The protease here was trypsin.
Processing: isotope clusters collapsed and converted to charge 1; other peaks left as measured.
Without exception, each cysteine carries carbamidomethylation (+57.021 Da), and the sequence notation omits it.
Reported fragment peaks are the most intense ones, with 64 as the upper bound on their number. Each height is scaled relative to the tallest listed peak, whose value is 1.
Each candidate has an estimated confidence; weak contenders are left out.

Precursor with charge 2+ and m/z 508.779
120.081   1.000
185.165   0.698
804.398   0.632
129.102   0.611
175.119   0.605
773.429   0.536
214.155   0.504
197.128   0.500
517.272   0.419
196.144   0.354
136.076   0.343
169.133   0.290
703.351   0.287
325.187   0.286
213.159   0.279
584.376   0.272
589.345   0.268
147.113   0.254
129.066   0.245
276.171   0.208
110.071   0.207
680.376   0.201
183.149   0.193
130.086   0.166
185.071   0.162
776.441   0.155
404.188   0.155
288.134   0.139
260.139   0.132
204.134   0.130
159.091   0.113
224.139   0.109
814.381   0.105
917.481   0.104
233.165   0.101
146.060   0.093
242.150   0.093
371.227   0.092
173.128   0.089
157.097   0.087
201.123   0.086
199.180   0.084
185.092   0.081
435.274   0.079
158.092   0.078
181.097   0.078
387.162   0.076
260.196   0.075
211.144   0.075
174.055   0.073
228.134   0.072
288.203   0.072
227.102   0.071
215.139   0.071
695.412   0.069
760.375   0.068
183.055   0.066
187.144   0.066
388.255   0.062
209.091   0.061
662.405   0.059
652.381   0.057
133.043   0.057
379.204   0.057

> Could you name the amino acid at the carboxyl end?
Arginine, symbol R.

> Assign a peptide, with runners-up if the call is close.
VLTWLNDR
Match confidence: near certain, 99%

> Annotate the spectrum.
y1 175.119 | y3 404.188 | y4 517.272 | y5 703.351 | y6 804.398 | y7 917.481 | b2 213.159 | y1-NH3 158.092 | y3-NH3 387.162 | a2 185.165 | W immonium 159.091

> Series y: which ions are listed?
y1, y3, y4, y5, y6 and y7.

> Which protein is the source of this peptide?
Rab proteins geranylgeranyltransferase component A (LOC118263436, A0A9R0EGD4, Spodoptera frugiperda), residues 159 to 166 (other genes whose proteins hold it: 1).